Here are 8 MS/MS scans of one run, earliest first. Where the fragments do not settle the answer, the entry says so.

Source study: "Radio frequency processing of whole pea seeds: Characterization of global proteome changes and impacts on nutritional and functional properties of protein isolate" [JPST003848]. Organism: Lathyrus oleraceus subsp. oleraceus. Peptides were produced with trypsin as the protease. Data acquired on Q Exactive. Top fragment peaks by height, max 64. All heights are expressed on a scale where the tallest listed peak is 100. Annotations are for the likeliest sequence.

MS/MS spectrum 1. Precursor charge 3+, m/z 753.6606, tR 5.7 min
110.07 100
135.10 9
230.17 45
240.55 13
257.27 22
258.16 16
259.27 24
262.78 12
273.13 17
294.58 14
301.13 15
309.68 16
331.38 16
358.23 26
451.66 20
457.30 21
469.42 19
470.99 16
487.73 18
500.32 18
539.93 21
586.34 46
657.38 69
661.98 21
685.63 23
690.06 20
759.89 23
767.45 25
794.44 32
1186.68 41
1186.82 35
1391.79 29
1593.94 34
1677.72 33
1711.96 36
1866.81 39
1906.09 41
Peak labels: [(110.07, "immonium H"), (657.38, "b4"), (586.34, "b3"), (230.17, "tag ion"), (794.44, "b5"), (358.23, "b1"), (457.30, "b2"), (258.16, "y2-CH4SO")]
ID: [+229.1629]-QVEAHHYC[+45.9877]GHQNEEM[+15.9949]R, fairly high
Protein's organism: Pisum sativum

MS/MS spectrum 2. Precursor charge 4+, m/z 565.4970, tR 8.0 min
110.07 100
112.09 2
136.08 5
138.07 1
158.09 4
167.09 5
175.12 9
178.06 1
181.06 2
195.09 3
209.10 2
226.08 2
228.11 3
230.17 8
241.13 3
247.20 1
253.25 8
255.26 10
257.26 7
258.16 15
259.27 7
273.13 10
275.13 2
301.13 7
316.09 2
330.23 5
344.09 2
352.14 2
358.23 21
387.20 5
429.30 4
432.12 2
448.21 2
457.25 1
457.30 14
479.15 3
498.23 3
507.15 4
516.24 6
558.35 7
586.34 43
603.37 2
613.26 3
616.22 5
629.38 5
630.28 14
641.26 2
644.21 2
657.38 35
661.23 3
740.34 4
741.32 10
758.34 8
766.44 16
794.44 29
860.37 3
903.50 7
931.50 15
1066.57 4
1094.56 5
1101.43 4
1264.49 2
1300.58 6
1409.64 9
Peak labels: [(110.07, "immonium H"), (586.34, "b3"), (657.38, "b4"), (794.44, "b5"), (358.23, "b1"), (766.44, "a5"), (931.50, "b6"), (258.16, "y2-CH4SO"), (630.28, "y5-CH4SO"), (457.30, "b2"), (273.13, "internal HY-CO"), (175.12, "y1"), (230.17, "tag ion"), (758.34, "y6-CH4SO"), (903.50, "a6"), (301.13, "internal HY"), (558.35, "a3"), (516.24, "y4-CH4SO"), (1300.58, "b9"), (330.23, "a1"), (387.20, "y3-CH4SO"), (629.38, "a4"), (167.09, "internal GH-CO"), (1094.56, "b7"), (136.08, "immonium Y"), (429.30, "a2"), (158.09, "y1-NH3"), (1101.43, "y9-CH4SO"), (507.15, "internal HYC[+45.9877]G"), (1066.57, "a7"), (195.09, "internal GH"), (112.09, "immonium R-NH3"), (275.13, "internal HH"), (344.09, "internal C[+45.9877]GH"), (209.10, "internal AH"), (457.25, "b6-H2O++")]
ID: [+229.1629]-QVEAHHYC[+45.9877]GHQNEEM[+15.9949]R, fairly high
Protein's organism: Pisum sativum

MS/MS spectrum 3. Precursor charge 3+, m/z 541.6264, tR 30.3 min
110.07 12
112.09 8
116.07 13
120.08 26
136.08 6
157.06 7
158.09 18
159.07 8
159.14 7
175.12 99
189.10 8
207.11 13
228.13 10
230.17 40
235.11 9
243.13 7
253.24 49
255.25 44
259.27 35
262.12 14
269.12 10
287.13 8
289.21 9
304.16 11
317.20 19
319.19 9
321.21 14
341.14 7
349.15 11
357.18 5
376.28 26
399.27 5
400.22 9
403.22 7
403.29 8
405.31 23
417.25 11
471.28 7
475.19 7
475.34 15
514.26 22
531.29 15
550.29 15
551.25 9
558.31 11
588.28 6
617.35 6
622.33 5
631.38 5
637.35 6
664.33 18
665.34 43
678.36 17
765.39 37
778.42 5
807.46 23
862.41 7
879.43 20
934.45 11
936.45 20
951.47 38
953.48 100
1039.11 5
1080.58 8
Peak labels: [(230.17, "tag ion"), (376.28, "y1"), (317.20, "b1"), (475.34, "y2"), (558.31, "b4"), (289.21, "a1"), (471.28, "b3")]
ID: [TMT6plex]-SPGSSESTDAVK[TMT6plex], medium

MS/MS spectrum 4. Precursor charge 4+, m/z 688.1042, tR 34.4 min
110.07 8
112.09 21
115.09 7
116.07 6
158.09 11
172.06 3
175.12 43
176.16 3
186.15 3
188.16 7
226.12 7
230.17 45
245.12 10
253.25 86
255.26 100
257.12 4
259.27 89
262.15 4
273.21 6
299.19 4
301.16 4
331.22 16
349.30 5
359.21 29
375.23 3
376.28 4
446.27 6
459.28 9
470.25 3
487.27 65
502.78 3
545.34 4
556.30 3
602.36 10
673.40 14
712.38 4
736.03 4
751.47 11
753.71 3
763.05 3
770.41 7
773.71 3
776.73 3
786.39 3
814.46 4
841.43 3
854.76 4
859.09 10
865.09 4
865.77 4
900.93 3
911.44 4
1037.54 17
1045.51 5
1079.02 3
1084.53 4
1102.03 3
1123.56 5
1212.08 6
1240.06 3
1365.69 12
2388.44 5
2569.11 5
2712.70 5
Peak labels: nothing assigned
ID: unidentified

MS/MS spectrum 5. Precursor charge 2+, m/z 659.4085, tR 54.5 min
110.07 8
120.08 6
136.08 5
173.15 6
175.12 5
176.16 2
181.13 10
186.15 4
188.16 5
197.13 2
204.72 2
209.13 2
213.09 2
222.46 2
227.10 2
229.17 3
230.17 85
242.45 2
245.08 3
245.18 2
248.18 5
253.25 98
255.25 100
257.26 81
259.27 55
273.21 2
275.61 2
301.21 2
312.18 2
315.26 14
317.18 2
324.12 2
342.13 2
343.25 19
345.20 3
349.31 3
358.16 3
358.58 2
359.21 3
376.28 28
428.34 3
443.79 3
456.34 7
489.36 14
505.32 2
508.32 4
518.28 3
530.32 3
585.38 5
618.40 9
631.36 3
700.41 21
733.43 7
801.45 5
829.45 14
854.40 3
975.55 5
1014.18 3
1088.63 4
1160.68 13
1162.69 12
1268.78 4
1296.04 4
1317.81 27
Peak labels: [(230.17, "tag ion"), (376.28, "y1"), (1317.81, "precursor"), (700.41, "b4"), (343.25, "b1"), (489.36, "y2"), (315.26, "a1"), (829.45, "b5"), (618.40, "y3"), (733.43, "y4"), (456.34, "b2"), (585.38, "b3"), (801.45, "a5"), (975.55, "y6"), (428.34, "a2")]
ID: [TMT6plex]-LLEDEIK[TMT6plex], low; alternatively [TMT6plex]-LIEDELK[TMT6plex], low

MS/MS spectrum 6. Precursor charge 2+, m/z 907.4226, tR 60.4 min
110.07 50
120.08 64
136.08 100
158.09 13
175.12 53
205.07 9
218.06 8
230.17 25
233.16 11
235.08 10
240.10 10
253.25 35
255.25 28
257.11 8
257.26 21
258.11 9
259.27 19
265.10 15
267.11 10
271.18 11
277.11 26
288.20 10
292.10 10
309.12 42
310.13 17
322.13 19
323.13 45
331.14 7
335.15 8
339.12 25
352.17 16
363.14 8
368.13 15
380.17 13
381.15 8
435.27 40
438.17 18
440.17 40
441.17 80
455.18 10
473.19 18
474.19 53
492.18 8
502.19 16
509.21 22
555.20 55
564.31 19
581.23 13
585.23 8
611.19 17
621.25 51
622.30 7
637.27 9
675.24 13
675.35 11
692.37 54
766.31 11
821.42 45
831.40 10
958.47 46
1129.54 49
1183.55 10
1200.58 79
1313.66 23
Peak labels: nothing assigned
ID: unassigned

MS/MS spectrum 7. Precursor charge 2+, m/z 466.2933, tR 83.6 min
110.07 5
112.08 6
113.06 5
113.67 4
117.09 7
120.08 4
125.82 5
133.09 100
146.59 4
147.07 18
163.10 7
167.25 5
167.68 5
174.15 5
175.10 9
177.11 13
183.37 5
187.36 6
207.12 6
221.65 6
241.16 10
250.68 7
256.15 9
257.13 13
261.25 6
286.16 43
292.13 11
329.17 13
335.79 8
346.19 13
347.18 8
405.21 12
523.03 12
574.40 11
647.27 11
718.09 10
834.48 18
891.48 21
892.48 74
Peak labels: nothing assigned
ID: no peptide assigned

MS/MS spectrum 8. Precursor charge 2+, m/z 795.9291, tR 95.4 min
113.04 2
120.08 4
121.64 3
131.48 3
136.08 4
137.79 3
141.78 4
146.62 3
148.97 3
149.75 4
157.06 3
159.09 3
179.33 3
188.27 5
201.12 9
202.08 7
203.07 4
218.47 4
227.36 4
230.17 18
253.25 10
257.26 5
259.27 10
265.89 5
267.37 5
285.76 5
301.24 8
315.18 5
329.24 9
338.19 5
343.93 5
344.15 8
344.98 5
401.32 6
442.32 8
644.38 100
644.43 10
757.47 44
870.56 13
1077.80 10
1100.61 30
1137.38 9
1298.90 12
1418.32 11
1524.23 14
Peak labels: [(644.38, "b4"), (757.47, "b5"), (1100.61, "b8"), (230.17, "tag ion"), (870.56, "b6"), (329.24, "b1"), (201.12, "internal IS"), (442.32, "b2"), (301.24, "a1"), (344.15, "internal IDD"), (202.08, "internal SN"), (203.07, "internal SD")]
ID: [TMT6plex]-VISDIIDDLSNAS, low